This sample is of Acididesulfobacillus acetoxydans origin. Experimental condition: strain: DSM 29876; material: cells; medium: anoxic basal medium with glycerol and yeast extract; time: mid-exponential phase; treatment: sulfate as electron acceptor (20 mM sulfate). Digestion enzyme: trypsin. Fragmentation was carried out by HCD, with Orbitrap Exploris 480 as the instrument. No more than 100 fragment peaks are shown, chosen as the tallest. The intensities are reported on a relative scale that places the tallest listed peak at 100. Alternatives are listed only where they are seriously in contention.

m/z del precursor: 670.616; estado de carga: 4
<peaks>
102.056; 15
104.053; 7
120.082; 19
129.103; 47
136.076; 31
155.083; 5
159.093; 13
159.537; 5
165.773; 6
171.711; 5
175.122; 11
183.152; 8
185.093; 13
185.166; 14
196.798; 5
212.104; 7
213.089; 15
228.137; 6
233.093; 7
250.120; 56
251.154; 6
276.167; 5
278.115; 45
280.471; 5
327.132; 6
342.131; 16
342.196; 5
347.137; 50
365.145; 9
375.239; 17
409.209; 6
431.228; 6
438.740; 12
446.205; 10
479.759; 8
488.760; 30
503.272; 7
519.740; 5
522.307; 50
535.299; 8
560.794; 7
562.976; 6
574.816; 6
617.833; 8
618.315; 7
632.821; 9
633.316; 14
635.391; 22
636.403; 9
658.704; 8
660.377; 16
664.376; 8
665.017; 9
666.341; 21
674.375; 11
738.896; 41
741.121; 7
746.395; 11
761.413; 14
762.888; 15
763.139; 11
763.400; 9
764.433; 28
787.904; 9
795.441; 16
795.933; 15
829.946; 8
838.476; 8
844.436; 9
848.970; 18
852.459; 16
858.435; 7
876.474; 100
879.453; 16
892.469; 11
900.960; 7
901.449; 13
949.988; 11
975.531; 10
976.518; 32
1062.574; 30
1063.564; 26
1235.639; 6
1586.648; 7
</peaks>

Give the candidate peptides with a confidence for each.
VLKSAVANAEHNLELNPDELFVTR, 0.99

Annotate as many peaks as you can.
522.307 → y4
738.896 → b14^2
976.518 → y8
488.760 → y8^2
764.433 → y6
635.391 → y5
120.082 → F immonium
375.239 → y3
795.441 → b15^2
879.453 → y7
852.459 → b16^2
342.131 → int. PDE
102.056 → E immonium
185.166 → a2
892.469 → b17-17^2
175.122 → y1
674.375 → b13^2
949.988 → b18-17^2
617.833 → b12^2
479.759 → y8-18^2
431.228 → y7-18^2
327.132 → int. NPD
276.167 → y2

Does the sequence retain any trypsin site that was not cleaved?
The number of missed sites is 1: after K3.